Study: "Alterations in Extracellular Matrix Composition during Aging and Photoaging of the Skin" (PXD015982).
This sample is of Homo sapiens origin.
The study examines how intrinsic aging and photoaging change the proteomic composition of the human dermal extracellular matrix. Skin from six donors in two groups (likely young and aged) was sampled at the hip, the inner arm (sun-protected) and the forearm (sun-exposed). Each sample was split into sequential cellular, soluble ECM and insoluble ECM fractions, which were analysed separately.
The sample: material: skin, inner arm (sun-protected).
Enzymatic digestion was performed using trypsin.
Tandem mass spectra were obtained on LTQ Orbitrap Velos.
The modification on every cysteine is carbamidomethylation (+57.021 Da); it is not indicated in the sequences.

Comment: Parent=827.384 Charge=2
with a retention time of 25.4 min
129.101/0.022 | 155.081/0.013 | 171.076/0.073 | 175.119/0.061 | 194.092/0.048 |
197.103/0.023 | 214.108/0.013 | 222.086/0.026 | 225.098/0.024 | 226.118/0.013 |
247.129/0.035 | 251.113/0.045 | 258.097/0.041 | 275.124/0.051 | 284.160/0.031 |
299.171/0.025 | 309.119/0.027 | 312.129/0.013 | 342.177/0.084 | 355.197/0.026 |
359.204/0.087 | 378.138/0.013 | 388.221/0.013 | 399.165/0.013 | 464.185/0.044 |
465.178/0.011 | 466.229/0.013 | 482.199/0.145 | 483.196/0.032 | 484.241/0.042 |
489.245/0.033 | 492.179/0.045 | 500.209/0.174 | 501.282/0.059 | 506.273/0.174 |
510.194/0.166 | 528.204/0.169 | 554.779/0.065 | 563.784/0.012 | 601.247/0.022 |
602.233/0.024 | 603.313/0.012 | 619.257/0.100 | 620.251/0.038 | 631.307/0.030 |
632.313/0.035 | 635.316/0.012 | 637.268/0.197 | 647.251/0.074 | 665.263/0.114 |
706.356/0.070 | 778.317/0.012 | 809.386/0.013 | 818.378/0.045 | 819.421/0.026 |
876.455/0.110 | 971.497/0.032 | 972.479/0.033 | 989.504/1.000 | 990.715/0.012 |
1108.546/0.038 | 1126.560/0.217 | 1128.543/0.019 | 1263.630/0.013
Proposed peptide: ESSSHHP(ox)GIAEFPSR 90%
Chemical formula: C70H104N22O25
Calculated mass: 1652.7543 Da
Bonds covered: 9 of 14
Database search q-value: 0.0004
From protein: Fibrinogen alpha chain (FGA, P02671)
Position in protein: 559-573
Observed mass: 1652.753 Da
Residues the ladder does not order: E1-S4, G8-I9, P13-S14
Marked peaks:
175.119 y1
359.204 y3
506.273 y4
635.316 y5
706.356 y6
876.455 y8
989.504 y9
1126.560 y10
563.784 y10++
1263.630 y11
632.313 y11++
528.204 b5
665.263 b6
778.317 b7
342.177 y3-NH3
489.245 y4-NH3
971.497 y9-H2O
972.479 y9-NH3
1108.546 y10-H2O
554.779 y10-H2O++
510.194 b5-H2O
647.251 b6-H2O
500.209 a5
637.268 a6
818.378 prec-H2O++
171.076 int. P(ox)G
197.103 int. SH-CO
225.098 int. SH
247.129 int. HH-CO
251.113 int. HP(ox)
275.124 int. HH
284.160 int. P(ox)GI
312.129 int. SSH
355.197 int. P(ox)GIA
484.241 int. P(ox)GIAE
631.307 int. P(ox)GIAEF